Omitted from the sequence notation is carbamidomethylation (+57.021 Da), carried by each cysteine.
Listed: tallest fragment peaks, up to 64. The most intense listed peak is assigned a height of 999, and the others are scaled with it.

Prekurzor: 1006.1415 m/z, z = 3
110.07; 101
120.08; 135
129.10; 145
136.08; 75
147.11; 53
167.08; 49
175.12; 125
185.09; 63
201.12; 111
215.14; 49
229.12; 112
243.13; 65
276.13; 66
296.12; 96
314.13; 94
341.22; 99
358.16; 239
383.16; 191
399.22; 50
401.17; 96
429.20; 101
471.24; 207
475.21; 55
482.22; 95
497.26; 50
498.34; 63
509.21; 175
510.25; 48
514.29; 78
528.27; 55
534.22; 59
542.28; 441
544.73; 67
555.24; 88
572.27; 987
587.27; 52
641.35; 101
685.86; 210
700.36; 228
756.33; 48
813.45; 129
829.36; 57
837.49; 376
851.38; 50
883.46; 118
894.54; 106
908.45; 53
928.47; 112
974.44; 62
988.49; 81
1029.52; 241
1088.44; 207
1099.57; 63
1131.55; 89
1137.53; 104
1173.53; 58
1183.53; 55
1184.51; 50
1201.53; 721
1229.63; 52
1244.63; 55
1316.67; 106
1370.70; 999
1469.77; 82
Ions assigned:
475.21  y5
572.27  y6
700.36  y7
813.45  y8
928.47  y9
1029.52  y10
1229.63  y12
1316.67  y13
908.45  y18^2
756.33  b6
509.21  b8^2
1088.44  b9
544.73  b9^2
1201.53  b10
555.24  y6-NH3
1137.53  b10-CH4SO
1183.53  b10-H2O
1184.51  b10-NH3
1173.53  a10
296.12  internal PSE-H2O
314.13  internal PSE
401.17  internal PSES
587.27  internal PSESVS
110.07  Imm-H
120.08  Imm-F
Potential peptides:
- HNLFEDNM(+15.99)ALPSESVSSLTDLKPPTGSN (prob. 90%)
Monoisotopic mass: 3015.4131 Da
Precursor mass error: -3.5 ppm
Intensity explained: 44%
From protein: Protein Niban 1 (NIBAN1, Q9BZQ8)
Protein positions: 566-593
Measured neutral mass: 3015.403 Da
Order not shown by the fragments: H1-D6, N7-M8, P11-V15, S17-L18, P24-N28

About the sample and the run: The sample is from Homo sapiens. Ion dissociation was performed by HCD.